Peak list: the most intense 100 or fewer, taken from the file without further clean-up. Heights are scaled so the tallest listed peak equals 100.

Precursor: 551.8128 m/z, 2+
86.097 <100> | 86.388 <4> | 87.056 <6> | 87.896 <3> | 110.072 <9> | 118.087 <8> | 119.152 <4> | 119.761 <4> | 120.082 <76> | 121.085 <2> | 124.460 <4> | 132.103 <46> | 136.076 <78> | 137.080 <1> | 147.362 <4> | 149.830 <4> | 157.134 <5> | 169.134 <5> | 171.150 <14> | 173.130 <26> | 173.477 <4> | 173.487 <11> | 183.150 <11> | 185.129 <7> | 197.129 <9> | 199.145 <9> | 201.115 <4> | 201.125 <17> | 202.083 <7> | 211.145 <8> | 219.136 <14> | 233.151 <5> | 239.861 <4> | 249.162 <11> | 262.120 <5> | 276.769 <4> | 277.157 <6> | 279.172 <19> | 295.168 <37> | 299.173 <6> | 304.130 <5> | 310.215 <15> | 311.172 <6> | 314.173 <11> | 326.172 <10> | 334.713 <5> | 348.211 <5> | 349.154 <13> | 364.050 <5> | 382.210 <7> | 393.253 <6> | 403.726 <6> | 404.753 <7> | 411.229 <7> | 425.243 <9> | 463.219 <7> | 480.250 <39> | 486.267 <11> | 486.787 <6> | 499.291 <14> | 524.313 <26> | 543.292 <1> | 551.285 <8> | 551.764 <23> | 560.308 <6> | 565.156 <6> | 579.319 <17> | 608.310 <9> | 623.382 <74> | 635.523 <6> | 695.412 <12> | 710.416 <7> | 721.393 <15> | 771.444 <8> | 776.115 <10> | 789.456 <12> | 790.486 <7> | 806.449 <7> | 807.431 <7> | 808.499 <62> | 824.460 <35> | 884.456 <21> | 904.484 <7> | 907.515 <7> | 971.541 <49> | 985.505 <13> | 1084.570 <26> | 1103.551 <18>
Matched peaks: y1 (132.103), y2 (279.172), y4 (480.250), y5 (579.319), y7 (789.456), y8 (904.484), b2 (199.145), b3 (314.173), b4 (411.229), b5 (524.313), b6 (623.382), b7 (710.416), b8 (824.460), y4-NH3 (463.219), y7-H2O (771.444), b8-H2O (806.449), b8-NH3 (807.431), a2 (171.150), int PI-CO (183.150), int SN (202.083), int PI (211.145), int NF (262.120), int PIV (310.215), int DPI (326.172), int SNF (349.154), int VDPI (425.243), L/I immonium (86.097), N immonium (87.056), F immonium (120.082), F immonium M+1 (121.085)
Top candidate: VVDPIVSNFL
Confidence: 0.99
Modifications: none; Calculated mass: 1101.6070 Da; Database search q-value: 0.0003; From protein: DNA-directed RNA polymerase III subunit RPC1 (POLR3A, O14802); Protein positions: 185-194; Taxon: Homo sapiens

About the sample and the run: Sample source (organism): Homo sapiens. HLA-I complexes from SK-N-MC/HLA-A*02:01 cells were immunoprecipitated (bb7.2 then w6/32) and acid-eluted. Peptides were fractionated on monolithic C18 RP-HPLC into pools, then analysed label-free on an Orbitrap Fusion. Conditions of this sample: run type: fraction series; strain: SK-N-MC expressing HLA-A*02:01; material: cells; health: Ewing sarcoma; treatment: untreated; extract: HLA class I peptides (bb7.2 immunoprecipitation); fraction: 7. No protease was added before measurement. The instrument was Orbitrap Fusion.